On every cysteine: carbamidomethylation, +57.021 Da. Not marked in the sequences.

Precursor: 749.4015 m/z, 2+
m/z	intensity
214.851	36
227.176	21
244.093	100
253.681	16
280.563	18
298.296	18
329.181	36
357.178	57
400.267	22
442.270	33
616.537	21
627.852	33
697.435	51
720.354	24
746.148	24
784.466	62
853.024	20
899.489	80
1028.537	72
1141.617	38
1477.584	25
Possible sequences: {"AGDLLEDSPK(+72.02)RPK": "moderate, 75%", "another sequence or form": "very weak, 25%"}
Fragment matches: 227.176 = LL internal | 244.093 = b3 | 329.181 = a4 | 357.178 = b4 | 400.267 = y3 | 627.852 = y10(2+) | 697.435 = y5 | 784.466 = y6 | 899.489 = y7 | 1028.537 = y8 | 1141.617 = y9

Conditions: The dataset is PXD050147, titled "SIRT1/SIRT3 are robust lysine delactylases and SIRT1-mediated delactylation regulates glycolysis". In terms of species, the sample is from Homo sapiens. Recorded for this sample: strain: HepG2; material: cells; health: hepatoblastoma; genotype: SIRT1 knockout; extract: lysine lactylation peptide enrichment (pan anti-Kla). Proteins were digested with trypsin. Run on Q Exactive HF, fragmented with HCD.